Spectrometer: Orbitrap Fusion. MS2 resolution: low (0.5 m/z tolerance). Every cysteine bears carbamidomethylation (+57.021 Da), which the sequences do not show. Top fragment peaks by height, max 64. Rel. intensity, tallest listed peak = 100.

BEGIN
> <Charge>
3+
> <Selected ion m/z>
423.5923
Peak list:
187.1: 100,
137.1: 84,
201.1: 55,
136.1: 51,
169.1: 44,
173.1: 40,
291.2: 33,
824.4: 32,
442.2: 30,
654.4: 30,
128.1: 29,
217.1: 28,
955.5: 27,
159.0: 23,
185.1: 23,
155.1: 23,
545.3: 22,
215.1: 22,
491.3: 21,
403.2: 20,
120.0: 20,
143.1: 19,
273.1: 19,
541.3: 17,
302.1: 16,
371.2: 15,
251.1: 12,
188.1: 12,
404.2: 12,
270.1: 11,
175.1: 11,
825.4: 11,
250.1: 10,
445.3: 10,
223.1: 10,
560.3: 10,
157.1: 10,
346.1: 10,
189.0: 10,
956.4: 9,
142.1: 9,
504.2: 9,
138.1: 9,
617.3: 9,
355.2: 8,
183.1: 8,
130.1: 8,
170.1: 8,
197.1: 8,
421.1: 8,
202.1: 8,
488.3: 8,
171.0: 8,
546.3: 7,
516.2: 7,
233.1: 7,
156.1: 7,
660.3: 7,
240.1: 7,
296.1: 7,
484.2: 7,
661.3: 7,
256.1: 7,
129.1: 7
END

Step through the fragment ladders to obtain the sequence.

The precursor ion at m/z 423.5923 carries charge 3+, so its neutral mass is 1267.755 Da.

Take water plus a proton (19.018) as the start and read the y series from the C-terminus:
y? 155.1: +136.1 = a stretch of undetermined residues
y? 291.2: +136.1 = a stretch of undetermined residues
y? 404.2: +113.0 = L/I
y? 491.3: +87.1 = S
y? 654.4: +163.1 = Y
y? 824.4: +170.0 = possibly A + V, or G + L/I
y? 955.5: +131.1 = M
From the last y ion up to MH+: 313.3 = a stretch of undetermined residues

b ladder, read from the N-terminal end, beginning with a proton (1.007):
b2 201.1: +200.1 = possibly A + E, or L/I + S, or T + V
b4 445.3: +244.2 = possibly D + E, or F + P, or L/I + M, or M(+15.99) + P

Across the two ladders, b 201.1 to the complement of y 955.5: 113.2 = L/I

Combined: [200.1 Da]LM[170.0 Da]YSL[136.1 Da][136.1 Da]. These steps give only the mass of each gap. L = Leu or Ile.

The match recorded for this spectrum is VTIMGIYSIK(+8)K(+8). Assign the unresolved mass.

200.1 Da is VT, whose residues add up to 200.116.
170.0 Da is GI, whose residues add up to 170.106.
136.1 Da is K(+8), whose residues add up to 136.109.
136.1 Da is K(+8), whose residues add up to 136.109.
The peptide's calculated mass is 1267.754 Da.

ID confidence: secure, 99%
Annotated peaks: 155.1 [y(1)+] | 291.2 [y(2)+] | 404.2 [y(3)+] | 491.3 [y(4)+] | 654.4 [y(5)+] | 824.4 [y(7)+] | 955.5 [y(8)+] | 201.1 [b(2)+] | 445.3 [b(4)+] | 137.1 [y(1)-H2O+] | 273.1 [y(2)-H2O+] | 183.1 [b(2)-H2O+] | 296.1 [b(3)-H2O+] | 484.2 [b(5)-H2O+] | 173.1 [a(2)+] | 136.1 [immonium Y] | 825.4 [y(7)+ M+1] | 956.4 [y(8)+ M+1]